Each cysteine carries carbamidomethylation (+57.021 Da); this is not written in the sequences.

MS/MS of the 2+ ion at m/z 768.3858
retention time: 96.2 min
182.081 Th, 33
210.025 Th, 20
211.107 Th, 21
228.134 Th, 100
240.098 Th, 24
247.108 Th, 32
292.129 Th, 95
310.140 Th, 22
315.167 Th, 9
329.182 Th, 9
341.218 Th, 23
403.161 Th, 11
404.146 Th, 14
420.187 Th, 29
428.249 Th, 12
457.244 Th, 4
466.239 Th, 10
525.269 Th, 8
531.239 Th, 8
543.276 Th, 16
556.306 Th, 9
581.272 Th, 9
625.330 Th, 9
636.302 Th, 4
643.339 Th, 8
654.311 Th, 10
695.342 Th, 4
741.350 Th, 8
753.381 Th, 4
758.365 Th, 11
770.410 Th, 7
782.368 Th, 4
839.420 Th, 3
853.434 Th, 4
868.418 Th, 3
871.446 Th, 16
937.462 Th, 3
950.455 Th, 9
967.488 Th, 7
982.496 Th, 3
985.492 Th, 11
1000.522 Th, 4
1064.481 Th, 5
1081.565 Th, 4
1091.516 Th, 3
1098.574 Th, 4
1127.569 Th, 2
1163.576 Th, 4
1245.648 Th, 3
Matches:
1. VQLSQSLDNLQQY (prob. 0.99)
Mods: none; Chemical formula: C66H106N18O24; Monoisotopic mass: 1534.7627 Da; Cleavages seen: 10 of 12; From protein: Apolipoprotein A-I (APOA1, B5XBH3); Location: 64-76; Protein's organism: Salmo salar; Termini: one end was not made by the enzyme; Residues whose order the peaks leave open: V1-Q2, L7-D8
Ion assignments:
y1: 182.081
b2-NH3: 211.107
b2: 228.134
y2-H2O: 292.129
y2: 310.140
internal QLS: 329.182
b3: 341.218
y3-H2O: 420.187
b4: 428.249
b5: 556.306
b6-H2O: 625.330
b6: 643.339
b8-H2O: 853.434
b8: 871.446
b9-H2O: 967.488
b9: 985.492
b10: 1098.574

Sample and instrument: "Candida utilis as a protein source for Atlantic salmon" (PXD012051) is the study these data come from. Origin (species): Salmo salar. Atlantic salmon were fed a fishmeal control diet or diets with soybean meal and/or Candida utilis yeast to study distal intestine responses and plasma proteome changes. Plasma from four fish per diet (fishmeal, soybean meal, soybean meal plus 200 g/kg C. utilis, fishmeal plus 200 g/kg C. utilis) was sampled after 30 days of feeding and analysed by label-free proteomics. Experimental condition: material: blood plasma. Proteins were proteolysed with trypsin. Acquisition instrument: Q Exactive.